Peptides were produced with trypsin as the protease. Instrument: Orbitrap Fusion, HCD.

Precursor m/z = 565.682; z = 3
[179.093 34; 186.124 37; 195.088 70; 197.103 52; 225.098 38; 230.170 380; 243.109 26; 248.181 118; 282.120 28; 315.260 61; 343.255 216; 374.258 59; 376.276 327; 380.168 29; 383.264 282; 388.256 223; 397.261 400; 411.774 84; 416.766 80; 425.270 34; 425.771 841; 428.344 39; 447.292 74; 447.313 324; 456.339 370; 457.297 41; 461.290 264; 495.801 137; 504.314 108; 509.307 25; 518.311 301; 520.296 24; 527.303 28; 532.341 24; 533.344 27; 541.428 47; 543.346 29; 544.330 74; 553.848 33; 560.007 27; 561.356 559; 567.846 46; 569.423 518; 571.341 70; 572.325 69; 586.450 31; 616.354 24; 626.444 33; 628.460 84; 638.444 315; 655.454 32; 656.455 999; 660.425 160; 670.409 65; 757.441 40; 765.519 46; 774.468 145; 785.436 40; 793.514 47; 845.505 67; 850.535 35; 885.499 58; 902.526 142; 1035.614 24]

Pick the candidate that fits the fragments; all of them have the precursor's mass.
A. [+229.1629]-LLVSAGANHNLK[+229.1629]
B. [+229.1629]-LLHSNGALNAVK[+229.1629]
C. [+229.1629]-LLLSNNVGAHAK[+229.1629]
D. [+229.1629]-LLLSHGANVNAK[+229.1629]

Choice D, [+229.1629]-LLLSHGANVNAK[+229.1629]. Matched b and y fragment ions: 4 for A, 6 for B, 7 for C and 20 for D.

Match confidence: firm, 99%
Fragment annotation:
195.088	int. HG
197.103	int. SH-28
225.098	int. SH
230.170	whole tag
243.109	int. GAN
282.120	int. SHG
315.260	a1
343.255	b1
376.276	y1
380.168	int. HGAN
388.256	b5-18^2+
397.261	b5^2+
416.766	b6-18^2+
425.771	b6^2+
428.344	a2
447.313	y2
456.339	b2
461.290	b7^2+
509.307	b8-18^2+
518.311	b8^2+
520.296	y8^2+
541.428	a3
543.346	y3-18
544.330	y3-17
560.007	parent-17^3+
561.356	y3
567.846	b9^2+
569.423	b3
616.354	b10-17^2+
628.460	a4
638.444	b4-18
656.455	b4
660.425	y4
757.441	y5-17
765.519	a5
774.468	y5
793.514	b5
845.505	y6
850.535	b6
885.499	y7-17
902.526	y7
1035.614	b8